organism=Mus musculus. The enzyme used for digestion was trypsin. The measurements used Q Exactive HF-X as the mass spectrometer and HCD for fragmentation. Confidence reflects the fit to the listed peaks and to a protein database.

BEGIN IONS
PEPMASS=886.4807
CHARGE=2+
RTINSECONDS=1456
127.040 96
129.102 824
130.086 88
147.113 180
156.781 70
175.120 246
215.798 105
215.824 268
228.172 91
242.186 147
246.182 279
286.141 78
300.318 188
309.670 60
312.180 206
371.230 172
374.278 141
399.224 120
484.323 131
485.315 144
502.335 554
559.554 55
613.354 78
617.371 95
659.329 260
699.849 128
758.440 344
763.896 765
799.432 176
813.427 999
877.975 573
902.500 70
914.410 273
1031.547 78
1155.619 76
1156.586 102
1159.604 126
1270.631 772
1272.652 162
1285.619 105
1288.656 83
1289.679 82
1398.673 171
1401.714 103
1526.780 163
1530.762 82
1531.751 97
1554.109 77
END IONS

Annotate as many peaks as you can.
mz,ion
129.10,y1-H2O
130.09,y1-NH3
147.11,y1
228.17,y2-H2O
242.19,b2
246.18,y2
371.23,b3
374.28,y3
484.32,y4-H2O
485.32,y4-NH3
502.34,y4
613.35,b5
617.37,y5
699.85,b11++
763.90,b12++
813.43,b13++
877.98,parent-NH3++
902.50,y7
1031.55,y8
1155.62,b9
1159.60,y9
1270.63,b10
1288.66,y10
1398.67,b11
1401.71,y11
1526.78,b12
1530.76,y12

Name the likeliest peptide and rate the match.
IKELEQEREDQKVK
How sure: 99%

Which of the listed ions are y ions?
y1, y2, y3, y4, y5, y7, y8, y9, y10, y11 and y12.

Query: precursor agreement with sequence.
Referenced to the computed m/z of 886.4811, the error is -0.4 ppm.

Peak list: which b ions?
b2, b3, b5, b9, b10, b11, b12 and b13.

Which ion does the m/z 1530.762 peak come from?
That's y12 at m/z 1530.762, in other words the last 12 residues (ELEQEREDQKVK), charge 1+.